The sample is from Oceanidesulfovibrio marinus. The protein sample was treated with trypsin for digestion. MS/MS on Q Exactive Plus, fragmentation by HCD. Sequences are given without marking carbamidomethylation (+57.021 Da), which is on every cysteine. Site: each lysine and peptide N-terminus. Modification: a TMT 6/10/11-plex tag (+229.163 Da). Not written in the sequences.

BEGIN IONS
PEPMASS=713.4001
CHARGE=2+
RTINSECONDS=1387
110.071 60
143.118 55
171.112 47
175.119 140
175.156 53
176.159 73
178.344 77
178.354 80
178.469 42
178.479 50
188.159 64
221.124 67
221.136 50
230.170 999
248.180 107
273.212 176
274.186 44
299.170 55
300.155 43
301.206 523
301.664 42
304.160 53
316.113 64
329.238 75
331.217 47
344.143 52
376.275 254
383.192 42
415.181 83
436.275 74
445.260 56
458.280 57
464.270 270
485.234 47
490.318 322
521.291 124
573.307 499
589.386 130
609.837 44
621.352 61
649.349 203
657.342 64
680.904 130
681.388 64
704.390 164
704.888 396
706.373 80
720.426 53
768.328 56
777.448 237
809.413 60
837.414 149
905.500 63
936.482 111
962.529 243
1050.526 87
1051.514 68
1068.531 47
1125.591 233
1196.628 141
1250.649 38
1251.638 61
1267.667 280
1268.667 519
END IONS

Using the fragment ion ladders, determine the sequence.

The precursor has m/z 713.4001 and charge 2+, which gives a neutral mass of 1424.786 Da.

Stepping through the y ions from the C-terminus, beginning from water plus a proton (19.018):
y1 376.275: +357.257 = K(+229.16)
y2 490.318: +114.043 = N
y3 589.386: +99.068 = V
y4 720.426: +131.040 = M
y5 777.448: +57.022 = G
y6 905.500: +128.052 = Q
y7 962.529: +57.029 = G
y8 1125.591: +163.062 = Y
Delta (MH+ - last y): 300.20 = A with the terminal +229.16

b ladder (N-terminus first), start = proton (1.007):
b1 301.206: +300.199 = A with the terminal +229.16
b2 464.270: +163.064 = Y
b3 521.291: +57.021 = G
b4 649.349: +128.058 = Q
b5 706.373: +57.024 = G
b6 837.414: +131.041 = M
b7 936.482: +99.068 = V
b8 1050.526: +114.044 = N
From the last b ion to the whole peptide (MH+, less water): 357.26 = K(+229.16)

Assigned peptide AYGQGMVNK, theoretical mass 1424.785 Da.

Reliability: 0.99
Explained peaks: 230.170 is cleaved tag; 273.212 is a1; 301.206 is b1; 376.275 is y1; 436.275 is a2; 464.270 is b2; 490.318 is y2; 521.291 is b3; 589.386 is y3; 621.352 is a4; 649.349 is b4; 704.390 is precursor-H2O++; 704.888 is precursor-NH3++; 706.373 is b5; 720.426 is y4; 777.448 is y5; 809.413 is a6; 837.414 is b6; 905.500 is y6; 936.482 is b7; 962.529 is y7; 1050.526 is b8; 1125.591 is y8